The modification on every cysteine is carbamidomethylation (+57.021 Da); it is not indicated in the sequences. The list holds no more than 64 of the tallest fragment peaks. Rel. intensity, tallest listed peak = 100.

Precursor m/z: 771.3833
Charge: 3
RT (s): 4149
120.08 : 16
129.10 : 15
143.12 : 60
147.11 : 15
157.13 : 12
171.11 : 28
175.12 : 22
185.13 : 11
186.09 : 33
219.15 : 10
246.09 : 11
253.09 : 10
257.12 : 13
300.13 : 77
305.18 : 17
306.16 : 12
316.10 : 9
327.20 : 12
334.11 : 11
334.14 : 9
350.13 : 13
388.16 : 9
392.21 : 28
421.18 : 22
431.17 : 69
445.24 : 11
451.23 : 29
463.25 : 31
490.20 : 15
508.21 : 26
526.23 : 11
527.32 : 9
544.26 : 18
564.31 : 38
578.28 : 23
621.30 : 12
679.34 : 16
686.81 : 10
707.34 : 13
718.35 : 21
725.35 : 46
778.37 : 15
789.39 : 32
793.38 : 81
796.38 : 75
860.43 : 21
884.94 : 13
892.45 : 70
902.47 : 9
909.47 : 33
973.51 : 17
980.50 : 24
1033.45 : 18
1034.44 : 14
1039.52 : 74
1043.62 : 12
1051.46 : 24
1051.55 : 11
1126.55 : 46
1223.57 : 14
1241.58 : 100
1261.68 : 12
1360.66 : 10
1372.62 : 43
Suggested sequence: [Carbamyl]-AANMIPAHDSPLAALAFDASGTK (confidence 99%)
Modified residues: carbamylation on the N-terminus; Formula: C100H158N28O33S; Monoisotopic mass: 2311.1267 Da; Mass error: +0.6 ppm; Source protein: WD repeat domain phosphoinositide-interacting protein 2 (WIPI2, Q9Y4P8); Species: Homo sapiens; Precursor neutral mass: 2311.128 Da; Order not shown by the fragments: A1-A2, P6-S10, P11-A13, G21-T22
Peak assignments: {"120.08": "immonium F", "129.10": "y(1)-H2O", "147.11": "y(1)", "157.13": "LA-CO internal", "185.13": "LA internal", "186.09": "b(2)", "246.09": "NM internal", "253.09": "HD internal", "300.13": "b(3)", "305.18": "y(3)", "306.16": "PAH internal", "327.20": "AALA internal", "334.14": "AFD internal", "392.21": "y(4)", "421.18": "PAHD internal", "431.17": "b(4)", "445.24": "y(5)-H2O", "463.25": "y(5)", "508.21": "PAHDS internal", "526.23": "b(10)++", "544.26": "b(5)", "578.28": "y(6)", "707.34": "y(7)-H2O", "725.35": "y(7)", "778.37": "y(8)-H2O", "796.38": "y(8)", "884.94": "y(18)++", "909.47": "y(9)", "980.50": "y(10)", "1033.45": "b(10)-H2O", "1034.44": "b(10)-NH3", "1051.46": "b(10)", "1261.68": "y(13)"}

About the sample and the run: Origin (species): Homo sapiens. The sample: clinical group: histologically normal; time: adult; material: CD4+ T cells; extract: basic reversed-phase peptide fractionation; method: basic reversed-phase fractionation, LTQ Orbitrap Elite; fraction: 13. Protease for the digest: trypsin. MS/MS fragmentation: HCD.